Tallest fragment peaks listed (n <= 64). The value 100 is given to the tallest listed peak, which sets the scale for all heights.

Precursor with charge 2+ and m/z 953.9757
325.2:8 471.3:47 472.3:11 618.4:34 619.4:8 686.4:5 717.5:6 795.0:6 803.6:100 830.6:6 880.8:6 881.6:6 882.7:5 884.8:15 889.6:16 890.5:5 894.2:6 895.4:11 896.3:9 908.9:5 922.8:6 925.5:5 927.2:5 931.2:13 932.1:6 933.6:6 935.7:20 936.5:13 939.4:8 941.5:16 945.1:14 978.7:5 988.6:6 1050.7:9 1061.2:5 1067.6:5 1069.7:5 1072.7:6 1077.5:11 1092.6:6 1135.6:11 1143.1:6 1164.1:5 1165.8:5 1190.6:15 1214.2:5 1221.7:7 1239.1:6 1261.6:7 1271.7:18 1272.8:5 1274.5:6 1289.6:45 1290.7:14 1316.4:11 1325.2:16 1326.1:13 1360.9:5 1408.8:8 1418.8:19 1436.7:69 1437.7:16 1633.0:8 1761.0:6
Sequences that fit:
1) EGDLRDEMMLVFPVQK 0.99
Formula: C83H135N21O26S2
Monoisotopic mass: 1905.9329 Da
Error: +2.1 ppm
Matched intensity: 60%
Bonds covered: 9 of 15
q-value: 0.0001
Precursor neutral mass: 1905.937 Da
Stretches of unproven order: G2-D3, L4-D6, P13-V14, Q15-K16
Annotation: 471.3 (y4), 618.4 (y5), 717.5 (y6), 830.6 (y7), 1092.6 (y9), 1221.7 (y10), 803.6 (y13^2), 889.6 (y15^2), 686.4 (b6), 1077.5 (b9), 1190.6 (b10), 1289.6 (b11), 1436.7 (b12), 1633.0 (b14), 1271.7 (b11-H2O), 1418.8 (b12-H2O), 1261.6 (a11), 945.1 (prec-H2O^2), 472.3 (y4+i), 619.4 (y5+i), 1272.8 (b11-H2O+i), 1290.7 (b11+i), 1437.7 (b12+i)

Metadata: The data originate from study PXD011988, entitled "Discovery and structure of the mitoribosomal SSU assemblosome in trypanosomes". Source species: Trypanosoma brucei brucei TREU927. Reduction (TCEP), alkylation (iodoacetamide), Lys-C and trypsin digestion, Sep-Pak tC18 cleanup; LC-MS/MS on LTQ Orbitrap Elite, 120,000 resolution MS1, ion trap fragmentation. Sample details: strain: TREU927; material: affinity-purified mitoribosomal small subunit assembly intermediate. Proteins were proteolysed with trypsin. The mass spectrometer used for acquisition was LTQ Orbitrap Elite. Fragments were measured at unit resolution, so match them within 0.5 m/z.